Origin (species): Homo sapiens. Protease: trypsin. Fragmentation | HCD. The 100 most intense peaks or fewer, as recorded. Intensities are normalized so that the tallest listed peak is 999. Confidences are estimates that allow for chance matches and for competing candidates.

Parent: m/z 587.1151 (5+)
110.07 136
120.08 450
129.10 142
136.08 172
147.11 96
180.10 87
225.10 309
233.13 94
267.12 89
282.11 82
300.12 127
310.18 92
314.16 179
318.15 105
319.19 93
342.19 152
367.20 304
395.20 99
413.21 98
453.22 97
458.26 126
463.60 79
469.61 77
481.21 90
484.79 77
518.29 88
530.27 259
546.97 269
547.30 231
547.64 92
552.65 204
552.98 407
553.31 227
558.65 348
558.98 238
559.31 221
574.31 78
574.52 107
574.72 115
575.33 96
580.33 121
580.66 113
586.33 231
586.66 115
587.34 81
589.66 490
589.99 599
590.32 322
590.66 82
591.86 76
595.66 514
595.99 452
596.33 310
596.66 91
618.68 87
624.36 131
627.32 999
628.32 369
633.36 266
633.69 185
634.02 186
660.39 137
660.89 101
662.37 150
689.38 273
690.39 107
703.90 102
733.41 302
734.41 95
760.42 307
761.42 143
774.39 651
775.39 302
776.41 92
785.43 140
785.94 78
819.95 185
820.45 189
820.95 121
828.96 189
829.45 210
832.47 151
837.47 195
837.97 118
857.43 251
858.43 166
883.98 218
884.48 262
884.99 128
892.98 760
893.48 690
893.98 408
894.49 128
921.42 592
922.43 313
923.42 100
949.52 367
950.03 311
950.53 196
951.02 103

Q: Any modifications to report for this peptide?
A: Yes: oxidation on M19.

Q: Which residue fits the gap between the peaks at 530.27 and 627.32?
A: The distance between the peaks is 97.05, which fits the residue mass of proline (P), 97.05.

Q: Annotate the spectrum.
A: 147.11 -> y1, 310.18 -> y2, 367.20 -> y3, 530.27 -> y4, 627.32 -> y5, 314.16 -> y5 2+, 774.39 -> y6, 921.42 -> y7, 225.10 -> b2, 319.19 -> b6 2+, 484.79 -> b9 2+, 591.86 -> b11 2+, 660.39 -> b12 2+, 703.90 -> b13 2+, 469.61 -> b13 3+, 785.43 -> b14 2+, 828.96 -> b15 2+, 552.98 -> b15 3+, 892.98 -> b16 2+, 595.66 -> b16 3+, 949.52 -> b17 2+, 633.36 -> b17 3+, 129.10 -> y1-H2O, 857.43 -> y7-CH4SO, 819.95 -> b15-H2O 2+, 883.98 -> b16-H2O 2+, 574.31 -> parent-CH4SO 5+, 318.15 -> internal PYG, 481.21 -> internal PYGY, 110.07 -> immonium H, 120.08 -> immonium F, 136.08 -> immonium Y, 553.31 -> b15 3+ M+1, 574.52 -> parent-CH4SO 5+ M+1, 574.72 -> parent-CH4SO 5+ M+2, 595.99 -> b16 3+ M+1, 596.33 -> b16 3+ M+2, 596.66 -> b16 3+ M+3, 628.32 -> y5 M+1, 633.69 -> b17 3+ M+1, 634.02 -> b17 3+ M+2, 660.89 -> b12 2+ M+1, 775.39 -> y6 M+1, 858.43 -> y7-CH4SO M+1, 884.48 -> b16-H2O 2+ M+1, 884.99 -> b16-H2O 2+ M+2, 893.48 -> b16 2+ M+1, 893.98 -> b16 2+ M+2, 894.49 -> b16 2+ M+3, 922.43 -> y7 M+1, 950.03 -> b17 2+ M+1, 950.53 -> b17 2+ M+2

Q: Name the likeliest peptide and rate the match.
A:
#1 SHGKVKAFITLHSYSQLLM[Oxidation]FPYGYK | 99%

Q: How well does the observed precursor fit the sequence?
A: Taking 587.1103 as the calculated m/z, the error equals +8.1 ppm.

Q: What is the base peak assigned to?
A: The peak at m/z 627.32 is the ion y5, which here means the last 5 residues (PYGYK), charge 1+.

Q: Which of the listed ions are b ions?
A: b2, b6, b9, b11, b12, b13, b14, b15, b16 and b17.

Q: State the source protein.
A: Carboxypeptidase A2 (CPA2, P48052), residues 295 to 319.